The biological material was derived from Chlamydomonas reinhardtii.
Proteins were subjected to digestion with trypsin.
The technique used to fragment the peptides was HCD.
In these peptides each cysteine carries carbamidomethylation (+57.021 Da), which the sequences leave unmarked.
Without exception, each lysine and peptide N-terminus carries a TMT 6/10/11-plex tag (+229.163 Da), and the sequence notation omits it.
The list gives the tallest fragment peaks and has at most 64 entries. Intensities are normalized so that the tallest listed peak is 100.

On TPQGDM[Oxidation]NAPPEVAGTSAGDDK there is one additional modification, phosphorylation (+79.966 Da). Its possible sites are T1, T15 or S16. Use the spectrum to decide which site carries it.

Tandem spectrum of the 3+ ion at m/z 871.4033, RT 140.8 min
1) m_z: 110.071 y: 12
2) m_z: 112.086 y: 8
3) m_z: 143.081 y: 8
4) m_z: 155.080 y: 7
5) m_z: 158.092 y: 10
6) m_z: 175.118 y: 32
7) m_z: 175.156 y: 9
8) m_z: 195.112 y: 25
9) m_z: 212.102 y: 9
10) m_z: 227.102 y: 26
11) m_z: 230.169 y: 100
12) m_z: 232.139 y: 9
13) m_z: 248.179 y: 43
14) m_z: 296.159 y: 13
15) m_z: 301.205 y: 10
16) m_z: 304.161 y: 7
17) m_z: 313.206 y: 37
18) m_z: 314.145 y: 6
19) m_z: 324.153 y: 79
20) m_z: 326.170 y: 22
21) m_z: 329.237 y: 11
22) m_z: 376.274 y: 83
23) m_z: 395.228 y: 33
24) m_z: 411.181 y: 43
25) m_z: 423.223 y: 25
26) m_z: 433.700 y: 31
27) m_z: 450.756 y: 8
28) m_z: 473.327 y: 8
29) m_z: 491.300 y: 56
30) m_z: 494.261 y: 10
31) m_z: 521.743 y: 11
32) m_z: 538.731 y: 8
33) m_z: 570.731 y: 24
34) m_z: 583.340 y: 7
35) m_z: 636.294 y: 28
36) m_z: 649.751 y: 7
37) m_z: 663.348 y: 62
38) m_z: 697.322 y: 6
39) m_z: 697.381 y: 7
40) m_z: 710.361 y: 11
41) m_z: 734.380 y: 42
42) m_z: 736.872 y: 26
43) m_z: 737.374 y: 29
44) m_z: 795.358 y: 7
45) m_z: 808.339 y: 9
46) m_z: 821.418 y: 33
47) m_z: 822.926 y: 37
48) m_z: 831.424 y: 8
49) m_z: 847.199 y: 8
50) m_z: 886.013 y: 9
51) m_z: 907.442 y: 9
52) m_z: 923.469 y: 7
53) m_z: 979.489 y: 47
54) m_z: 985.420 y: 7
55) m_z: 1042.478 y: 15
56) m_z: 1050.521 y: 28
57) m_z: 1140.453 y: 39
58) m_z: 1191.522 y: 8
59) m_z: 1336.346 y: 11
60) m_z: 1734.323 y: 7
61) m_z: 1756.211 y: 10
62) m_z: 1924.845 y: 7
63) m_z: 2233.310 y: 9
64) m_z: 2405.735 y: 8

The answer is T1, corresponding to T[Phospho]PQGDM[Oxidation]NAPPEVAGTSAGDDK. The assignment to T1 agrees with b1 at 411.181, y8 at 979.489 and b8 at 1140.453, while the assignment to T15 does not. Ion(s) b1 at 411.181, y8 at 979.489 and b8 at 1140.453: match for T1, no match for S16.

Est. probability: 99%
Assignments: 230.169: whole tag, 324.153: PPE internal, 326.170: PEV internal, 376.274: y1, 411.181: b1, 423.223: PPEV internal, 491.300: y2, 494.261: PPEVA internal, 636.294: b3, 663.348: y4, 710.361: b5-98, 734.380: y5, 736.872: y13^2+, 737.374: y13^2+ M+1, 808.339: b5, 821.418: y6, 979.489: y8, 1042.478: b8-98, 1050.521: y9, 1140.453: b8